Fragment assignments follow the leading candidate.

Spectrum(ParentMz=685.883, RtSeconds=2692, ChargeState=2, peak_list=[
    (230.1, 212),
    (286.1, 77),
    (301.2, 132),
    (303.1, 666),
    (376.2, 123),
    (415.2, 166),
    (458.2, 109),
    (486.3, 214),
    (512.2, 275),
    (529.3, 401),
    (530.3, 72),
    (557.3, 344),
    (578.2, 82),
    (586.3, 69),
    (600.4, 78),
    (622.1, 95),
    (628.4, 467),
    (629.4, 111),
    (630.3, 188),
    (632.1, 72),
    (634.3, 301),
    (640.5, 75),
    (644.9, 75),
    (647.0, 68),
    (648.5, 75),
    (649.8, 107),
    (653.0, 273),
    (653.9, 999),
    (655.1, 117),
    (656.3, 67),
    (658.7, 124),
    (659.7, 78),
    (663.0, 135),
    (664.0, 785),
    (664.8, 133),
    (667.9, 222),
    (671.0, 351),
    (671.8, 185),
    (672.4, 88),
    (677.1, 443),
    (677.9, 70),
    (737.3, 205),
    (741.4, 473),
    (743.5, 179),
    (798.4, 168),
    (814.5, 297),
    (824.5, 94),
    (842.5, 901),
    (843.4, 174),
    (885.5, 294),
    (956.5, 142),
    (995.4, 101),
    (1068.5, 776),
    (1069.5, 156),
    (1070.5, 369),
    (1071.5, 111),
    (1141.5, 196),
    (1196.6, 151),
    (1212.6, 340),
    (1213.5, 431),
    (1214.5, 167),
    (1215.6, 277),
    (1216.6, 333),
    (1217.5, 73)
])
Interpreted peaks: 303.1: y2, 529.3: y4, 630.3: y5, 743.5: y6, 814.5: y7, 885.5: y8, 956.5: y9, 1070.5: y10, 301.2: b1, 415.2: b2, 486.3: b3, 557.3: b4, 628.4: b5, 741.4: b6, 842.5: b7, 1068.5: b9, 1196.6: b10, 286.1: y2-NH3, 512.2: y4-NH3, 824.5: b7-H2O, 458.2: a3, 600.4: a5, 677.1: p-H2O²⁺, 530.3: y4 iso1, 629.4: b5 iso1, 843.4: b7 iso1, 1069.5: b9 iso1, 1071.5: y10 iso1
Interpretation: [TMT6plex]-ANAAALTPEQR (firm, 99%)
Modified residues: a TMT 6/10/11-plex tag on the N-terminus
Calculated monoisotopic mass: 1369.7517 Da
Cleavages seen: 9 of 10
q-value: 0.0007
Neutral mass: 1369.751 Da

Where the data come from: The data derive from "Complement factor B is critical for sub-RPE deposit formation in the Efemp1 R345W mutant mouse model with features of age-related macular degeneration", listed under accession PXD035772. The sample comes from Mus musculus. The digest was prepared with trypsin. Acquired on Orbitrap Fusion Lumos with CID. Expect fragment mass errors of up to 0.5 m/z.